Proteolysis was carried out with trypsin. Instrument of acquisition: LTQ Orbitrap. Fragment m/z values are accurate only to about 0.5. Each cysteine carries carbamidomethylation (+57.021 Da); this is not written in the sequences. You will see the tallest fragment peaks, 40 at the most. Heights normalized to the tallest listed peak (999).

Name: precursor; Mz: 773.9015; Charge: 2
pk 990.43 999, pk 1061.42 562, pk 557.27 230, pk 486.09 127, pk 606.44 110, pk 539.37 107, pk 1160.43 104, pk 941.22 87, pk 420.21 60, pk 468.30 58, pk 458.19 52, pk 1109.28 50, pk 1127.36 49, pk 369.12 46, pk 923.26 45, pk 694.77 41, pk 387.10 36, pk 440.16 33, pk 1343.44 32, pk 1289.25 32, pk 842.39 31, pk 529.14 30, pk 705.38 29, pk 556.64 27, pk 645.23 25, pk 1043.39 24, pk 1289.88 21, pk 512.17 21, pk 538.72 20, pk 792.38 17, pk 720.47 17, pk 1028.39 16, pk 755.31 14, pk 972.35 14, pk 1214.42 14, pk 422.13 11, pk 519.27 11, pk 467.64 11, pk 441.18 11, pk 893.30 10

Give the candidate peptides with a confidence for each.
SAVEVAPTSVSVSEGK (99%)

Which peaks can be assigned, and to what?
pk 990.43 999 [y10], pk 1061.42 562 [y11], pk 557.27 230 [b6], pk 486.09 127 [b5], pk 606.44 110 [y6], pk 539.37 107 [b6-H2O], pk 1160.43 104 [y12], pk 941.22 87 [b10], pk 420.21 60 [y4], pk 468.30 58 [b5-H2O], pk 458.19 52 [a5], pk 1109.28 50 [n/a], pk 1127.36 49 [b12], pk 369.12 46 [b4-H2O], pk 923.26 45 [b10-H2O], pk 694.77 41 [y14++], pk 387.10 36 [b4], pk 440.16 33 [n/a], pk 1343.44 32 [b14], pk 1289.25 32 [n/a], pk 842.39 31 [b9], pk 529.14 30 [a6], pk 705.38 29 [y7], pk 556.64 27 [n/a], pk 645.23 25 [y13++], pk 1043.39 24 [y11-H2O], pk 1289.88 21 [n/a], pk 512.17 21 [n/a], pk 538.72 20 [n/a], pk 792.38 17 [n/a], pk 720.47 17 [n/a], pk 1028.39 16 [b11], pk 755.31 14 [b8], pk 972.35 14 [y10-H2O], pk 1214.42 14 [n/a], pk 422.13 11 [n/a], pk 519.27 11 [y5], pk 467.64 11 [n/a], pk 441.18 11 [n/a], pk 893.30 10 [n/a]

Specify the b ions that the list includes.
b4, b5, b6, b8, b9, b10, b11, b12 and b14.

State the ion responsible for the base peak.
You are looking at y10 at m/z 990.43, which corresponds to the last 10 residues (PTSVSVSEGK), charge 1+.